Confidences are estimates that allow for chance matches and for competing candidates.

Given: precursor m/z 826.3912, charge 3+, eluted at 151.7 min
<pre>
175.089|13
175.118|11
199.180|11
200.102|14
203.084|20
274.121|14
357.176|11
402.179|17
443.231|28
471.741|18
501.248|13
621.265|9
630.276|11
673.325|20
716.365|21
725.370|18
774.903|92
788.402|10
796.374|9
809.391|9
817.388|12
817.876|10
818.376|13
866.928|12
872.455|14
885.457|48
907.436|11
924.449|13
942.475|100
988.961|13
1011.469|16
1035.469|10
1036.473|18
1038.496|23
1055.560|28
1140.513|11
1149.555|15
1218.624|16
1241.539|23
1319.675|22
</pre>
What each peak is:
- 942.475: y10
- 885.457: y9
- 1055.560: y11
- 443.231: y9^2
- 1038.496: y20^2
- 1319.675: y13
- 203.084: b2
- 471.741: y10^2
- 402.179: b4
- 1218.624: y12
- 274.121: b3
- 200.102: int. AQ
- 175.089: a2
- 501.248: b5
- 988.961: y19^2
- 866.928: y17^2
- 357.176: int. QVE
- 788.402: y8
- 621.265: int. PC(+57.02)VTY
Best match: MAAQVEDGPC(+57.02)VTYIGPGGSGHFVK
Assignment confidence: 0.99
Elemental formula: C108H165N29O34S2
Calculated mass: 2476.1515 Da
Intensity explained: 54%
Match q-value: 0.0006
Order not fixed by the main ion series: M1-A2, E6-D7, G8-V11, G17-K24

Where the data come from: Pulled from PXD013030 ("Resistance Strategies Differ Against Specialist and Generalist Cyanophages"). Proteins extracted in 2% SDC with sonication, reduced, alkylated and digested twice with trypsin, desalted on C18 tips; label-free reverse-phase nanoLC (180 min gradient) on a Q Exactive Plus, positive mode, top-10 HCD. Experimental condition: organism: Synechococcus; treatment: cyanophage infection. Proteins were cut into peptides with trypsin. The fragmentation method was HCD.